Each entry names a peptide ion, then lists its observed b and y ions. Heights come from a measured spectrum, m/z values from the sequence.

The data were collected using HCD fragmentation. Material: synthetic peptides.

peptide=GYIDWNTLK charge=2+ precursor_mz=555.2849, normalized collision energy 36
147.113, 19 (y1);
221.092, 52 (b2);
260.197, 17 (y2);
334.176, 2 (b3);
361.245, 32 (y3);
449.203, 1 (b4);
475.287, 27 (y4);
661.367, 57 (y5);
776.394, 100 (y6);
889.478, 43 (y7)

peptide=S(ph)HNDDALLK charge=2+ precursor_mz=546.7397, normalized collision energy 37
147.113, 100 (y1);
260.197, 62 (y2);
305.065, 11 (b2);
373.281, 6 (y3);
417.145, 3 (b7²⁺);
444.318, 14 (y4);
463.241, 3 (y8²⁺);
559.345, 5 (y5);
649.161, 7 (b5);
674.372, 8 (y6);
720.198, 12 (b6);
788.415, 18 (y7);
833.283, 4 (b7)

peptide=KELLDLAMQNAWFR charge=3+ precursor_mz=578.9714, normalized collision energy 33
175.119, 46 (y1);
254.637, 2 (y3²⁺);
258.145, 9 (b2);
290.156, 3 (y4²⁺);
322.187, 54 (y2);
356.716, 4 (b6²⁺);
371.229, 14 (b3);
392.234, 7 (b7²⁺);
411.206, 4 (y6²⁺);
457.754, 2 (b8²⁺);
476.727, 6 (y7²⁺);
484.313, 14 (b4);
508.267, 78 (y3);
521.784, 1 (b9²⁺);
578.805, 5 (b10²⁺);
579.304, 91 (y4);
599.340, 56 (b5);
614.324, 4 (b11²⁺);
693.347, 100 (y5);
712.424, 51 (b6);
783.461, 87 (b7);
821.405, 59 (y6);
914.502, 16 (b8);
952.446, 22 (y7);
1023.483, 4 (y8);
1042.560, 4 (b9)

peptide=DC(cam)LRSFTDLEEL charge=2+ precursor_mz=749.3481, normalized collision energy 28
132.102, 26 (y1);
261.145, 17 (y2);
276.065, 14 (b2);
389.149, 2 (b3);
390.187, 7 (y3);
440.703, 3 (b7²⁺);
498.216, 35 (b8²⁺);
503.271, 2 (y4);
545.250, 10 (b4);
554.758, 21 (b9²⁺);
619.280, 14 (b10²⁺);
632.282, 5 (b5);
683.801, 3 (b11²⁺);
779.350, 15 (b6);
880.398, 22 (b7);
995.425, 100 (b8);
1108.509, 58 (b9);
1222.631, 2 (y10);
1237.552, 71 (b10);
1366.594, 9 (b11)

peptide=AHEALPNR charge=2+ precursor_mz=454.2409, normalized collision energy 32
175.119, 20 (y1);
209.103, 62 (b2);
338.146, 18 (b3);
386.215, 22 (y3);
409.183, 6 (b4);
418.722, 33 (y7²⁺);
499.299, 11 (y4);
522.267, 2 (b5);
570.336, 51 (y5);
699.378, 100 (y6);
836.437, 2 (y7)